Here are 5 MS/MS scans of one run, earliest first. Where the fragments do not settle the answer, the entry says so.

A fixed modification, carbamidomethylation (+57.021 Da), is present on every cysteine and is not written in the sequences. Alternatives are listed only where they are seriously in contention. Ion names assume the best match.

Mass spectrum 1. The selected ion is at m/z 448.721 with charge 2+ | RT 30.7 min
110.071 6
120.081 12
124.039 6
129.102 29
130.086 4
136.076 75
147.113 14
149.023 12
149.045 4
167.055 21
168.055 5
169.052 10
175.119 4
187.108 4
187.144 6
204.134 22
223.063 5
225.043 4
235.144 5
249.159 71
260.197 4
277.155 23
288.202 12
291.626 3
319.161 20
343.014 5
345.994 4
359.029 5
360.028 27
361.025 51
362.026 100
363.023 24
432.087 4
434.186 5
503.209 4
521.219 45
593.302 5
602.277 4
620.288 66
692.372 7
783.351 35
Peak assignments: -
Proposed sequence: no peptide assigned

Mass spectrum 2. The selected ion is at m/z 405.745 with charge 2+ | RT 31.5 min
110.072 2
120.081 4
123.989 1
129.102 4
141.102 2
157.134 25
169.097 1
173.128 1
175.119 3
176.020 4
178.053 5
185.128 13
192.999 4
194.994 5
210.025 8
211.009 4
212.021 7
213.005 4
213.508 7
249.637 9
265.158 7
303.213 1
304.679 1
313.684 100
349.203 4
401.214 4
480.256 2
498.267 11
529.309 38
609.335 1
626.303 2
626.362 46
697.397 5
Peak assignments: -
Proposed sequence: no confident match

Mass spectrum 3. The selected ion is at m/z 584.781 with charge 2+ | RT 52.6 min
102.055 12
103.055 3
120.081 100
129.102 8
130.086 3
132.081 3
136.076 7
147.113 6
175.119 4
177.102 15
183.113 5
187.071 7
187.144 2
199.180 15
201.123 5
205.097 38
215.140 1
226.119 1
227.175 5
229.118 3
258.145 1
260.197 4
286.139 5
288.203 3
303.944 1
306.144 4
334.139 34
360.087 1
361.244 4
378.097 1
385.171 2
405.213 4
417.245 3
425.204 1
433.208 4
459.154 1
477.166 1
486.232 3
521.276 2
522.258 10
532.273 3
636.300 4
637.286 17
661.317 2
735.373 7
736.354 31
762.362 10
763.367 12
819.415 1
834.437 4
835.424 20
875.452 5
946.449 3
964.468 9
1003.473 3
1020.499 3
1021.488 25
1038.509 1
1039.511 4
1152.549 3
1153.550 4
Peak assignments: -
Proposed sequence: not identified
Seems to contain ions of: ILAGDKNYITEDELR, charge 3, m/z 583.97; its peaks: y1 175.119, b2 227.175, y2 288.203, y3 417.245, y4 532.273, y5 661.317, y6 762.362, y7 875.452, y8 1038.509, y9 1152.549

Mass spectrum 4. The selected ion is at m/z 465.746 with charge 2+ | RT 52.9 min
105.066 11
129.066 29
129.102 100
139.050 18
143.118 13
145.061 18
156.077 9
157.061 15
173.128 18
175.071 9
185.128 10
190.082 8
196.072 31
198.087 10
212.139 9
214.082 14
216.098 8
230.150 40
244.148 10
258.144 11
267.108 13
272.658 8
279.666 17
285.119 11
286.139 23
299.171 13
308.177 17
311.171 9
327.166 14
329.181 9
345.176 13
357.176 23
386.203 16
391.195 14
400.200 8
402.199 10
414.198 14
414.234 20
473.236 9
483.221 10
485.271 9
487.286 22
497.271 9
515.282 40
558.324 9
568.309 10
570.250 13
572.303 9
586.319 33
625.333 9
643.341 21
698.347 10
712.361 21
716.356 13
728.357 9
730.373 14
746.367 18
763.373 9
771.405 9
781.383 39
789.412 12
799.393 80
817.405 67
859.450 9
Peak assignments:
y7: 716.356
b3: 329.181
b5: 497.271
b6: 568.309
b3-H2O: 311.171
Proposed sequence: TLNPAAMGR, probability 45% / AINVQEEK, probability 5%
Another sequence also explains some of the peaks.

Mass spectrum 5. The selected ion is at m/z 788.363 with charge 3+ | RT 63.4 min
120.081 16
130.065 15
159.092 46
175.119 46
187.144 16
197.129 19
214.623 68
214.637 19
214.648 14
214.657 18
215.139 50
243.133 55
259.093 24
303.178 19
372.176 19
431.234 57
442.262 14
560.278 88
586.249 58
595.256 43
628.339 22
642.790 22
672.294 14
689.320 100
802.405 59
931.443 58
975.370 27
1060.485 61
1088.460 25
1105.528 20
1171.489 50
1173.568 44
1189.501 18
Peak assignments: -
Proposed sequence: unknown

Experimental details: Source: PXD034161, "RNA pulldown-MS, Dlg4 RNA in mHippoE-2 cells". The specimen is from Mus musculus. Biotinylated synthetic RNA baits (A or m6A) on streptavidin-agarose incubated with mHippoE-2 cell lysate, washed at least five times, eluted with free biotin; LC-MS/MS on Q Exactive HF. Conditions of this sample: strain: mHippoE-2; material: hippocampal cell line lysate; extract: RNA pulldown, streptavidin-agarose, biotin elution. Protease used: trypsin. Measured on Q Exactive HF.